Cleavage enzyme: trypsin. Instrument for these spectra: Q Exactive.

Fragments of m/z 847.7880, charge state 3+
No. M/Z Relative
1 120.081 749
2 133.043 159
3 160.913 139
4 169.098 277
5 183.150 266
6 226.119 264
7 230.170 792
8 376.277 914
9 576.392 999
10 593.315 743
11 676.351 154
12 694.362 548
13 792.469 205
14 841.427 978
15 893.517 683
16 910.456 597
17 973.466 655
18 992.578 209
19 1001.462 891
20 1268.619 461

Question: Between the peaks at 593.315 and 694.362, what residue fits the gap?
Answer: They sit 101.047 apart, and that matches threonine (T) (residue mass 101.048).

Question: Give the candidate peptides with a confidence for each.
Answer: (tmt)-TFDTFC(cam)PLGPALVTTDSLK(tmt) (high)

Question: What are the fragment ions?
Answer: 376.28 = y1; 576.39 = y3; 792.47 = y5; 893.52 = y6; 992.58 = y7; 593.32 = b3; 694.36 = b4; 841.43 = b5; 1001.46 = b6; 1268.62 = b9; 676.35 = b4-H2O; 973.47 = a6; 169.10 = int(PA); 226.12 = int(GPA); 120.08 = imm F; 133.04 = imm C(cam); 230.17 = whole tag

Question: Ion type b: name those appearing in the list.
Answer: b3, b4, b5, b6 and b9.

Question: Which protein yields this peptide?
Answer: Fumarylacetoacetate hydrolase domain-containing protein 2A isoform X1 (fahd2a, A0A8M9QDP1), residues 215 to 233.

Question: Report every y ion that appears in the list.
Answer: y1, y3, y5, y6 and y7.